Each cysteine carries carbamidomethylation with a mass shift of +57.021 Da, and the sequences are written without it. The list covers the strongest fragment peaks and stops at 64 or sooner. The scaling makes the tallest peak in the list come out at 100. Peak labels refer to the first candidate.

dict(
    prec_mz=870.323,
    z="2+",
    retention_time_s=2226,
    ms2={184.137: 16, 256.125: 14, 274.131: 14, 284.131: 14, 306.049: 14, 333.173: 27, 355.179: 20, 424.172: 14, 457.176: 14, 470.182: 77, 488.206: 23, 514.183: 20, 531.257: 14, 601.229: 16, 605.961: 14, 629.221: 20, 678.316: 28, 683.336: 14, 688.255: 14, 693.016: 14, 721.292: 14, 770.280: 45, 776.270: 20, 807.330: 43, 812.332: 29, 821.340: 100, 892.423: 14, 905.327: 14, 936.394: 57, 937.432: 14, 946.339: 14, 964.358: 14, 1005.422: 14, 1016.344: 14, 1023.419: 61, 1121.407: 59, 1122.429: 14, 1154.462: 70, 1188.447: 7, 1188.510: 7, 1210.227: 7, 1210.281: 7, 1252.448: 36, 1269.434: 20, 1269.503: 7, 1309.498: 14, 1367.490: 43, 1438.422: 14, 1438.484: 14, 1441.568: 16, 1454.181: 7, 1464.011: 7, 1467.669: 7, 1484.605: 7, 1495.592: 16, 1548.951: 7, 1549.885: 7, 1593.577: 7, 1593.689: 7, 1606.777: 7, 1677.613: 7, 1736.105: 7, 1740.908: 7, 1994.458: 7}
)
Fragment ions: 333.173 y3, 629.221 y5, 905.327 y7, 1121.407 y9, 1252.448 y10, 1367.490 y11, 1438.484 y12, 770.280 y13^2, 488.206 b5, 964.358 b9, 678.316 y6-H3PO4, 936.394 y8-H3PO4, 1016.344 y8-H2O, 1023.419 y9-H3PO4, 1154.462 y10-H3PO4, 1269.503 y11-H3PO4, 1441.568 y13-H3PO4, 721.292 y13-H3PO4^2, 1593.577 y14-NH3, 470.182 b5-H2O, 601.229 b6-H2O, 688.255 b7-H2O, 946.339 b9-H2O, 1309.498 b12-H3PO4, 821.340 precursor-H3PO4^2
Proposed peptides:
#1 EATADMSEEFS[+79.9663]EGEK: 99%
Modifications: phosphorylation on S11; Matched intensity: 62%; Bond coverage: 9 of 14; Taxon: Arabidopsis thaliana; Observed mass: 1738.631 Da; Order not fixed by the main ion series: E1-A2, S7-E8, S11-E12, G13-K15

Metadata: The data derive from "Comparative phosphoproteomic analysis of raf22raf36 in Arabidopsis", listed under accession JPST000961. organism=Arabidopsis thaliana. Cleaved with trypsin. Mass spectrometer: TripleTOF 5600.